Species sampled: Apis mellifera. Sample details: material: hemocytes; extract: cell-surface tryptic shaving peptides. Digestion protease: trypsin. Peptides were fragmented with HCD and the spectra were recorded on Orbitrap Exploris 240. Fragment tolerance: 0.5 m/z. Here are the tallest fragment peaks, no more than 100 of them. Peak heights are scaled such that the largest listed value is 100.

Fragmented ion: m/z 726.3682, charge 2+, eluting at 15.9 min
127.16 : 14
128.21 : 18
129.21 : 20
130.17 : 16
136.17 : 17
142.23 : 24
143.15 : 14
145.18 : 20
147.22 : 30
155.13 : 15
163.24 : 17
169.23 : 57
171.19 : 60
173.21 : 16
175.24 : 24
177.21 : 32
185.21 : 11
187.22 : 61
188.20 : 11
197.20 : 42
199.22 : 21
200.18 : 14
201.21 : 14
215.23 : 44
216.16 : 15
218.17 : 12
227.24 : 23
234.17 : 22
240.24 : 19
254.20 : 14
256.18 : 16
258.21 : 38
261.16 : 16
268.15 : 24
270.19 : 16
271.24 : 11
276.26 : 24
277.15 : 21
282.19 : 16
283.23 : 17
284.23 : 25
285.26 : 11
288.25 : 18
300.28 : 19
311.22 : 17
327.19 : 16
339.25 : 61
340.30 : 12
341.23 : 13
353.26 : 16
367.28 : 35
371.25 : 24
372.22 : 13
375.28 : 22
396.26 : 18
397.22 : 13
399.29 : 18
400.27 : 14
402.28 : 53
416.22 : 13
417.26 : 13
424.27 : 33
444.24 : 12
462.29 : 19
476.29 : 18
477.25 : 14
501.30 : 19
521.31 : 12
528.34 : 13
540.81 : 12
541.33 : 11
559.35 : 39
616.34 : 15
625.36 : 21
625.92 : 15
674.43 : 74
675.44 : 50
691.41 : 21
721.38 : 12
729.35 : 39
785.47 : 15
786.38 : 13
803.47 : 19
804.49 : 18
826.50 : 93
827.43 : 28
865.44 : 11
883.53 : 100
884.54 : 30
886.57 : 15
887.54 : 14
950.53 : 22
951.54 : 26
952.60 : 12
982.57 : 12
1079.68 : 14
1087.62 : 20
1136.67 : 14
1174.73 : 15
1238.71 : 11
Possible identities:
* ITSSLM[Oxidation]EPTTVEK: 0.99
Modified residues: oxidation on M6
Elemental formula: C61H106N14O24S
Theoretical neutral mass: 1450.7225 Da
Precursor error: -0.5 ppm
Share of listed intensity explained: 21%
Bonds covered: 8 of 12
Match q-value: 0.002
Protein: Proteasome subunit alpha type (551956, A0A7M7ILI3)
Protein's organism: Apis mellifera
Order taken from the database: I1-T2, S3-L5, P8-T9
Marked peaks: y1 at 147.22 | y2 at 276.26 | y3 at 375.28 | y4 at 476.29 | y6 at 674.43 | y7 at 803.47 | y7 2+ at 402.28 | y8 at 950.53 | b2 at 215.23 | y1-H2O at 129.21 | b2-H2O at 197.20 | b3-H2O at 284.23 | b4-H2O at 371.25 | a2 at 187.22